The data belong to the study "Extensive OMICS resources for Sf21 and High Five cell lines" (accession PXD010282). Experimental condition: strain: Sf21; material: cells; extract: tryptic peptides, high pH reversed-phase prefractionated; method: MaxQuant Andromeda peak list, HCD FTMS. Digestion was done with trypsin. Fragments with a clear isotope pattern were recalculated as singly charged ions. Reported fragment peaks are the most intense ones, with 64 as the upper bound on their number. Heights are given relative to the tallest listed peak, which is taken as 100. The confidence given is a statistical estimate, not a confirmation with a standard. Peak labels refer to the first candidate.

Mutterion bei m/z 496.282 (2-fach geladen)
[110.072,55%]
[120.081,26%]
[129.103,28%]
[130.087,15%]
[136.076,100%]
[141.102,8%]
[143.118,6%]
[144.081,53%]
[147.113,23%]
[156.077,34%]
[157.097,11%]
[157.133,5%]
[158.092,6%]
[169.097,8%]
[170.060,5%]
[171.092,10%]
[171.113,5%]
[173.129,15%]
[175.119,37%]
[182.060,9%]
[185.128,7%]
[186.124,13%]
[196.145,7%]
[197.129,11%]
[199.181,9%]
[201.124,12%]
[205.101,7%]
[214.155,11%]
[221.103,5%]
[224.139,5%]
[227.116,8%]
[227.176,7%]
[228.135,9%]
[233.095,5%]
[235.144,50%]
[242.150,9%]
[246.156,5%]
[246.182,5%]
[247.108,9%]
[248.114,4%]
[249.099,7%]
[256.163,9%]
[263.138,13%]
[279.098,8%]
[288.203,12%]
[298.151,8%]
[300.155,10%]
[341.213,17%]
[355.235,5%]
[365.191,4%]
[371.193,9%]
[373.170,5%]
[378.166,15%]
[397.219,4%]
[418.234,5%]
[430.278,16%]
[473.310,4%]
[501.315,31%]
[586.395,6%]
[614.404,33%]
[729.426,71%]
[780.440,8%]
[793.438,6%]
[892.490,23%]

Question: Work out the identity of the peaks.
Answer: 136.076: Y immonium; 157.133: int(LA-CO); 158.092: y(1)-NH3; 175.119: y(1); 185.128: int(LA); 235.144: a(2); 246.156: y(2); 256.163: int(LAA); 263.138: b(2); 279.098: int(YD); 300.155: int(DLA); 371.193: int(DLAA); 378.166: b(3); 430.278: y(4); 501.315: y(5); 614.404: y(6); 729.426: y(7); 892.490: y(8)

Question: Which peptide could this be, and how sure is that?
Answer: VYDLAALAR (high, 99%)